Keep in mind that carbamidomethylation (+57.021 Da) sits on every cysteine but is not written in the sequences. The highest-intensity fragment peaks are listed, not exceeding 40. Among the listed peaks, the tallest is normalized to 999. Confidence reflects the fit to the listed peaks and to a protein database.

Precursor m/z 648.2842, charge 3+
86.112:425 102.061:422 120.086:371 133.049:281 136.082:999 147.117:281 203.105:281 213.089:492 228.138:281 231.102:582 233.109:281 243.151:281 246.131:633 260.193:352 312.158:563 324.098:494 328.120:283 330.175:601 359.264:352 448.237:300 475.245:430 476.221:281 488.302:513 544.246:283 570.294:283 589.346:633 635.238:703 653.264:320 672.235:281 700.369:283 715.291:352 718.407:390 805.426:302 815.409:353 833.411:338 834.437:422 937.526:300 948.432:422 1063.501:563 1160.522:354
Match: ETVYCLNDDDETEVLK, near certain, 99%
Calculated monoisotopic mass: 1941.8514 Da | Mass error: -10.6 ppm | Matched intensity: 40% | Organism: Homo sapiens | Residues whose order the peaks leave open: E1-T2, V3-C5, L6-D8, L15-K16
Ions assigned: a2 = 203.105 | b2-H2O = 213.089 | b2 = 231.102 | y2 = 260.193 | b3-H2O = 312.158 | y3 = 359.264 | y4 = 488.302 | y5 = 589.346 | b5-H2O = 635.238 | b5 = 653.264 | y6-H2O = 700.369 | y6 = 718.407 | y7-H2O = 815.409 | y7 = 833.411 | y8 = 948.432

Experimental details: The analysed material came from Homo sapiens. Experimental condition: strain: induced pluripotent stem cell line 606A1, passage 46; material: cell lysate. The protease here was trypsin. Source instrument: TripleTOF 5600.